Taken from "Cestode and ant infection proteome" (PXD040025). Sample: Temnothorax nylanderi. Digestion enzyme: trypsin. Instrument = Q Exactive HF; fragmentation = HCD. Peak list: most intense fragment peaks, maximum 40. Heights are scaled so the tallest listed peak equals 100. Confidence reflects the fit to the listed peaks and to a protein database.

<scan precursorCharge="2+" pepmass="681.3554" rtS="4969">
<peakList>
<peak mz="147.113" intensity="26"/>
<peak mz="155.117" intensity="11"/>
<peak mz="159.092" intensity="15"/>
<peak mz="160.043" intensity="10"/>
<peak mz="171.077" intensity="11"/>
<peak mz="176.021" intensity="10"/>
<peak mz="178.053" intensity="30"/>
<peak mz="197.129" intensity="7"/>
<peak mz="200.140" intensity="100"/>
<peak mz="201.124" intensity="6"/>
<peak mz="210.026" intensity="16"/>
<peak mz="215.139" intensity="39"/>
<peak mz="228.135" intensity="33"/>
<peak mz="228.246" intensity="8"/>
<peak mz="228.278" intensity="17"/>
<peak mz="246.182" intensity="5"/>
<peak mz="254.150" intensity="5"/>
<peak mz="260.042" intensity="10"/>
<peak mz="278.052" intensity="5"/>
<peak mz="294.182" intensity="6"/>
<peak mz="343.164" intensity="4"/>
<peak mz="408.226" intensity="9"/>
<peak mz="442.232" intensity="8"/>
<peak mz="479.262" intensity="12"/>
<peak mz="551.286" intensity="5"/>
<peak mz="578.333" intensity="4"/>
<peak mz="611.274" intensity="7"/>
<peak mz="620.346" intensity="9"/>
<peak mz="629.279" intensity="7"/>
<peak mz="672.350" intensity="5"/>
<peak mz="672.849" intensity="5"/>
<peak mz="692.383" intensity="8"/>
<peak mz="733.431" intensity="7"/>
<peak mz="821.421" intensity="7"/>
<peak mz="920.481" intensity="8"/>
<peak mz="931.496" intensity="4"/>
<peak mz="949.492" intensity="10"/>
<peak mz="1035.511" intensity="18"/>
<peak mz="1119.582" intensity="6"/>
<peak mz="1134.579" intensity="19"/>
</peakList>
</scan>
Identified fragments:
- y1 +K, 147.113
- y2 +F, 294.182
- y3 +N, 408.226
- y4 +A, 479.262
- y5 +V, 578.333
- y6 +N, 692.383
- y7 +E, 821.421
- y8 +V, 920.481
- y9 +D, 1035.511
- y10 +V, 1134.579
- b2 +[Carbamidomethyl]-GI, 228.135
- b4 +VD, 442.232
- a2, 200.140
- p-H2O 2+, 672.350
- p-NH3 2+, 672.849
- internal-VEN, 343.164
Proposed sequence: [Carbamidomethyl]-GIVDVENVANFK (65%); or anything else (35%)
Observed mass: 1360.696 Da